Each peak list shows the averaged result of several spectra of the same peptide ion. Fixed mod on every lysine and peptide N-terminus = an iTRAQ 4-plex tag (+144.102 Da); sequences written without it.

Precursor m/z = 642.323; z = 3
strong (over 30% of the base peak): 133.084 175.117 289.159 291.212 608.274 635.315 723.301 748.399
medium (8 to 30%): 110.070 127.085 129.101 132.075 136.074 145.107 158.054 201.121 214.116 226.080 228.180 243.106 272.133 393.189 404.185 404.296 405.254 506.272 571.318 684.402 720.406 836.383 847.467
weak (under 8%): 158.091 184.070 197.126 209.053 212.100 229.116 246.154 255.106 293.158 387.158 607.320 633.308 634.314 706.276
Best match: TM(ox)LEIVNQLDGFDNR, 0.99
Formula: C79[13C]3H133N22[15N]O28S | Order not fixed by the main ion series: N7-Q8, G11-F12
Annotation: {"635.315": "b4", "289.159": "y2", "608.274": "y5", "723.301": "y6", "748.399": "b5", "175.117": "y1", "506.272": "b3", "571.318": "b4-CH4SO", "393.189": "b2", "272.133": "y2-NH3", "145.107": "tag ion", "836.383": "y7", "243.106": "int NQ", "684.402": "b5-CH4SO", "847.467": "b6", "214.116": "int VN", "201.121": "int LD-CO", "404.185": "y3", "720.406": "a5", "607.320": "a4", "158.091": "y1-NH3", "246.154": "b1", "706.276": "y6-NH3", "229.116": "int LD", "387.158": "y3-NH3"}

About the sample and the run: The sample under study is from Plasmodium falciparum. Fragmentation mode: HCD.